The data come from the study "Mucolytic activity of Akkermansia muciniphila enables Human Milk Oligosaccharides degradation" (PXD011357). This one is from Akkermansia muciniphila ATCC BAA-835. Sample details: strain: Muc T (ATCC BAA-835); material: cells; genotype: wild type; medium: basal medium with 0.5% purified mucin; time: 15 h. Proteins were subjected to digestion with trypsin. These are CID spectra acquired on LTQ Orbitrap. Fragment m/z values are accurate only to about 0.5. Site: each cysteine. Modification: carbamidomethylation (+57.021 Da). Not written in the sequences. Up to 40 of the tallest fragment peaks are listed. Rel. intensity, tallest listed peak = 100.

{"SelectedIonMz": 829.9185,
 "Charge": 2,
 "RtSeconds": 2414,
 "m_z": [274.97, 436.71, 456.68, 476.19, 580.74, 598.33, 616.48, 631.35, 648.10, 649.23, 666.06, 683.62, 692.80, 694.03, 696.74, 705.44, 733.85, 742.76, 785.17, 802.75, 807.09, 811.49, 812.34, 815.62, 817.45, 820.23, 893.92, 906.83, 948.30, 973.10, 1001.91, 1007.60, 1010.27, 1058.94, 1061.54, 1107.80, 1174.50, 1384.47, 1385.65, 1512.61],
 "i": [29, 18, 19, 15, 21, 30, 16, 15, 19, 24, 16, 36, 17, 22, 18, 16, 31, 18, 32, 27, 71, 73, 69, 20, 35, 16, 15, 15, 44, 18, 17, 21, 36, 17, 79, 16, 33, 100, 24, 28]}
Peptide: NCPLILLGECNLDK (highly likely)
Modified residues: only the fixed ones
Elemental formula: C70H119N19O23S2
Calculated monoisotopic mass: 1657.8168 Da
Precursor mass error: +3.4 ppm
Explained intensity: 34%
Backbone bonds with an ion: 6 of 13
Source protein: Methylmalonyl-CoA mutase (Amuc_1984, B2UNS9)
Measured neutral mass: 1657.822 Da
Residues the ladder does not order: N1-C2, P3-L4, L7-E9, C10-D13
Peaks accounted for: y5 = 649.23, y8 = 948.30, y9 = 1061.54, y10 = 1174.50, y12 = 1384.47, y12^2+ = 692.80, b2 = 274.97, b5 = 598.33, b13 = 1512.61, y12 isotope = 1385.65